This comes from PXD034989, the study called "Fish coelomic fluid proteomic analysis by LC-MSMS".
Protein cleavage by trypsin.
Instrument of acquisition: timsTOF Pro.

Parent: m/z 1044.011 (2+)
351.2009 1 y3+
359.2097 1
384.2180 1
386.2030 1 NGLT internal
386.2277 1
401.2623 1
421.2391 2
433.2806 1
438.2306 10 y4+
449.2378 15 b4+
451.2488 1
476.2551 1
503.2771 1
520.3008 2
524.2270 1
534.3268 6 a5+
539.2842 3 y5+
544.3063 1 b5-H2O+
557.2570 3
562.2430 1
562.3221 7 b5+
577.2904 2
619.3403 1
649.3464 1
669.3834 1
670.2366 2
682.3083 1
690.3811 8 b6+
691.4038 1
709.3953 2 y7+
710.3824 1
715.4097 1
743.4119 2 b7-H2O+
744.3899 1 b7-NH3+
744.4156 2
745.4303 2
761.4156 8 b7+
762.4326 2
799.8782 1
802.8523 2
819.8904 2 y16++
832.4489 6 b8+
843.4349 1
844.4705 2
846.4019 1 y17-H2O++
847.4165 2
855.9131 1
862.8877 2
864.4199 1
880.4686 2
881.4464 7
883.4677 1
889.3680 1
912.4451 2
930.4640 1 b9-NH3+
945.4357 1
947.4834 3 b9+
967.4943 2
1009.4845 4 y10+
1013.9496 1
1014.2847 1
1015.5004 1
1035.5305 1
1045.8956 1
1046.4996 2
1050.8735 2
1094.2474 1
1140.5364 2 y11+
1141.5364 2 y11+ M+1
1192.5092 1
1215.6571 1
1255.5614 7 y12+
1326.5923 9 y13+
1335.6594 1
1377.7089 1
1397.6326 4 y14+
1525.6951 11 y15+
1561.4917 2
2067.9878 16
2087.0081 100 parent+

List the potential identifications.
YTLAIQAADMEGNGLTSFGK (very high)

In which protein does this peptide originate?
Cadherin-1 (A0A8C7QRC8, Oncorhynchus mykiss), residues 656 to 675 (other genes whose proteins hold it: 13).